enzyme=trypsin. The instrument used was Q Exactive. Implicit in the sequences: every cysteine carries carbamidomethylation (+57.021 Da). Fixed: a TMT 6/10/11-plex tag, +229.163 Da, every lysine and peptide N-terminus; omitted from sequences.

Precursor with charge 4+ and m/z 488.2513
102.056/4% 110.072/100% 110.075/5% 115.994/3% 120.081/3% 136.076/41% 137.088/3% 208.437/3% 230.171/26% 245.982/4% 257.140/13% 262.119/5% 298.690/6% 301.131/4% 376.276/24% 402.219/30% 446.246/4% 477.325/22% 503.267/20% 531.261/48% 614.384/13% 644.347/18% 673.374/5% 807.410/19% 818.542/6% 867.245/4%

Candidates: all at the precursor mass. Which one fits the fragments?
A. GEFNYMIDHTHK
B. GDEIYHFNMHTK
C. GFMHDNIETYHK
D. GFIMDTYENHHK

Option B.

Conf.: very high
Ion assignments: 376.276 -> y1, 477.325 -> y2, 614.384 -> y3, 402.219 -> b2, 531.261 -> b3, 644.347 -> b4, 807.410 -> b5, 298.690 -> y3-H2O++, 503.267 -> a3, 262.119 -> FN internal, 301.131 -> YH internal, 102.056 -> immonium E, 110.072 -> immonium H, 120.081 -> immonium F, 136.076 -> immonium Y, 230.171 -> cleaved tag